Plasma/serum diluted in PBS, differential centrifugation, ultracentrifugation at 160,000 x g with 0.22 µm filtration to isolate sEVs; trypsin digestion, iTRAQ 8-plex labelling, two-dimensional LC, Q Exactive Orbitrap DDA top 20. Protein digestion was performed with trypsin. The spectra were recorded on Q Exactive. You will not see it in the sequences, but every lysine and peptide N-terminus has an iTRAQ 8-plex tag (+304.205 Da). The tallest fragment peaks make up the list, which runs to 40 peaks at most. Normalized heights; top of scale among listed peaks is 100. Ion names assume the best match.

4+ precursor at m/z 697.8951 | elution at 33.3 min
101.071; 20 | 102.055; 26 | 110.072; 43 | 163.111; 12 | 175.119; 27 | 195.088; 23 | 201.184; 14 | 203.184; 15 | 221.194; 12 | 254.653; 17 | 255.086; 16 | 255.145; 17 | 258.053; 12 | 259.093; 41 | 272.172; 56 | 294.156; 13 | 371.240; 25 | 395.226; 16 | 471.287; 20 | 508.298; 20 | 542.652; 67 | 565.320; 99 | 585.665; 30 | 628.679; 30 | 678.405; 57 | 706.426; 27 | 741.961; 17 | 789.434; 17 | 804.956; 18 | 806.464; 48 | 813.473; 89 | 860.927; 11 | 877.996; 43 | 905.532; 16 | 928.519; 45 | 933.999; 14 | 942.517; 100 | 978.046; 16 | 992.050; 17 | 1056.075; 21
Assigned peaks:
- 175.119: y1
- 272.172: y2
- 371.240: y3
- 508.298: y4
- 254.653: y4^2+
- 565.320: y5
- 678.405: y6
- 806.464: y7
- 905.532: y8
- 706.426: b9^2+
- 471.287: b9^3+
- 813.473: b11^2+
- 542.652: b11^3+
- 877.996: b12^2+
- 585.665: b12^3+
- 942.517: b13^2+
- 628.679: b13^3+
- 992.050: b14^2+
- 1056.075: b15^2+
- 255.145: y2-NH3
- 789.434: y7-NH3
- 395.226: y7-NH3^2+
- 804.956: b11-NH3^2+
- 933.999: b13-NH3^2+
- 195.088: int. GH
- 259.093: int. EE
- 294.156: int. GHV
- 101.071: Q immonium
- 102.055: E immonium
- 110.072: H immonium
Top candidate: LRPRPYLPNVDEEVQIGHVPR
Confidence: 0.99
Modified residues: only the fixed ones; Mass error: +2.2 ppm; Intensity explained: 86%; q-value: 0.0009; Precursor neutral mass: 2787.551 Da; Order not fixed by the main ion series: L1-N9, V10-D11